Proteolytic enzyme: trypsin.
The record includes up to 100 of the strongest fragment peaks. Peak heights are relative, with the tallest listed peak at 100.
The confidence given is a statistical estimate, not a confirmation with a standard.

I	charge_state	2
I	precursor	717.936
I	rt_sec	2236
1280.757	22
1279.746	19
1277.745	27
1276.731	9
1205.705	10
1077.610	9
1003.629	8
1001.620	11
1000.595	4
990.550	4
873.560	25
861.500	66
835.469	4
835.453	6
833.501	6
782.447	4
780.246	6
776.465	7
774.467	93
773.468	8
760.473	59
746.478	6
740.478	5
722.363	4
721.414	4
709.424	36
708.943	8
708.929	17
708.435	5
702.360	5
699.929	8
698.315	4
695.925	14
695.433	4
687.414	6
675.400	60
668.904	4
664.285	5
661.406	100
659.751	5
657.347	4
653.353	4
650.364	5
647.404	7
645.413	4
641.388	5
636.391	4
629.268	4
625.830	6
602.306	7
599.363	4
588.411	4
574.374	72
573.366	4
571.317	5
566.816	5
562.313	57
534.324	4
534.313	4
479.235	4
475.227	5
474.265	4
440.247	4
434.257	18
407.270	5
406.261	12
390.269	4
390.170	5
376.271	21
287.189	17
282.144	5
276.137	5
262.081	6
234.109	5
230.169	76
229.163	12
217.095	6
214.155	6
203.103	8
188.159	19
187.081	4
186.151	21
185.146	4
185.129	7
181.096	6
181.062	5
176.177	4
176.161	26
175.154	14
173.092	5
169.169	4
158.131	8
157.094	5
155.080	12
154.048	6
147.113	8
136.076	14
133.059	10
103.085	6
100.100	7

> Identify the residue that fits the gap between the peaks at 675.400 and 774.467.
Gap of 99.067 observed, consistent with residue mass 99.068 for valine (V).

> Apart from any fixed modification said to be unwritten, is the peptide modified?
Modified: yes (a TMT 6/10/11-plex tag on the N-terminus and a TMT 6/10/11-plex tag on K9).

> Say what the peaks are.
376.271  y_1 +K(+229.16)
574.374  y_3 +PT
661.406  y_4 +S
760.473  y_5 +V
873.560  y_6 +L
1001.620  y_7 +Q
287.189  b_1 +(+229.16)-G
434.257  b_2 +F
562.313  b_3 +Q
675.400  b_4 +L
774.467  b_5 +V
861.500  b_6 +S
406.261  a_2
534.324  a_3
647.404  a_4
746.478  a_5
833.501  a_6
708.929  p-H2O++
709.424  p-NH3++
230.169  cleaved tag

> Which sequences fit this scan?
#1 (+229.16)-GFQLVSPTK(+229.16): 99%

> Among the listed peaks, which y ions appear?
y1, y3, y4, y5, y6 and y7.

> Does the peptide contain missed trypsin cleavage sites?
Zero.

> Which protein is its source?
EamA domain-containing protein (HaLaN_24209, A0A699ZVY2, Haematococcus lacustris), residues 215 to 223.

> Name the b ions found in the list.
b1, b2, b3, b4, b5 and b6.